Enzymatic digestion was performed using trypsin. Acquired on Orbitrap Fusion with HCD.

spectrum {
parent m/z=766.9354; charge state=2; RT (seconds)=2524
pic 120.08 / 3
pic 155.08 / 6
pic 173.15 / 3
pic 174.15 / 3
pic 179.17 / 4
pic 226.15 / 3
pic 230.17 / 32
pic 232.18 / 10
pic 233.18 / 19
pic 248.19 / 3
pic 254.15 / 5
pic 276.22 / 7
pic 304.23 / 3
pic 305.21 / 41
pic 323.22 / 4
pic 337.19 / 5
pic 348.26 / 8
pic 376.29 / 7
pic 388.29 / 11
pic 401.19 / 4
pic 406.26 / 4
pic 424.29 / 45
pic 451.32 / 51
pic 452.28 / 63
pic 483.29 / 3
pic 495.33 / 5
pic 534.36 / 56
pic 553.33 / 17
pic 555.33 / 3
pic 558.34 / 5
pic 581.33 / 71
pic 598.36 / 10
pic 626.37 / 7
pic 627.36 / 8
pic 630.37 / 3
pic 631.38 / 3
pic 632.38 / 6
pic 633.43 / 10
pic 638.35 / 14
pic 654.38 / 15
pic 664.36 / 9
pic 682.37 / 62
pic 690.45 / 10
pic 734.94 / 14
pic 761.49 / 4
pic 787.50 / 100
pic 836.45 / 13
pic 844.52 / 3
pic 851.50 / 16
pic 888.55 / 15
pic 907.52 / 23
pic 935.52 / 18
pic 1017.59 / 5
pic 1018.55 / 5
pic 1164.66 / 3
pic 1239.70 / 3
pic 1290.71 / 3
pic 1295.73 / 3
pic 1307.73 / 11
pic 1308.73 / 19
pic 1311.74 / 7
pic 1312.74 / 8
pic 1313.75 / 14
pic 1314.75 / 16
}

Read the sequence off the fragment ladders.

For precursor m/z 766.9354 and charge 2+: neutral mass 1531.856 Da.

Reading the y ions from the C-terminus, with water plus a proton (19.018) as the start:
y1 451.32: +432.30 = K(+304.21)
y2 598.36: +147.04 = M(+15.99)
y ion 851.50: +253.14 = a mass that would fit P + R
From the final y ion to the whole peptide (MH+): 681.36 = unidentified residues

We read the b series from the N-terminus, starting from a proton (1.007):
b1 452.28: +451.27 = F with the terminal +304.21
b2 581.33: +129.05 = E
b3 682.37: +101.04 = T
b5 836.45: +154.08 = a mass that would fit G + P
b6 935.52: +99.07 = V
MH+ minus water minus the last b ion: 579.33 = a mass that would fit K(+304.21) + M(+15.99)

That gives (tmtpro)-FET[154.08]VM(ox)K(tmtpro); these steps do not settle the rest.

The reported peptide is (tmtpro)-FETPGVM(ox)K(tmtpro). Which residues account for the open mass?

The gap of 154.08 is PG, calculated 154.074.
The whole peptide comes to 1531.857 Da, against 1531.856 measured.

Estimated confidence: 0.99
Explained peaks: {"Imm-F": 120.08, "int(PG)": 155.08, "int(PGV)": 254.15, "cleaved tag": 305.21, "int(PGVM(ox))": 401.19, "a(1)": 424.29, "y(1)": 451.32, "b(1)": 452.28, "y(2)-CH4SO": 534.36, "a(2)": 553.33, "b(2)": 581.33, "y(2)": 598.36, "y(3)-CH4SO": 633.43, "a(3)": 654.38, "b(3)-H2O": 664.36, "b(3)": 682.37, "y(4)-CH4SO": 690.45, "p-CH4SO²⁺": 734.94, "y(5)-CH4SO": 787.50, "b(5)": 836.45, "y(5)": 851.50, "y(6)-CH4SO": 888.55, "a(6)": 907.52, "b(6)": 935.52, "y(7)-CH4SO": 1017.59, "b(7)-CH4SO": 1018.55}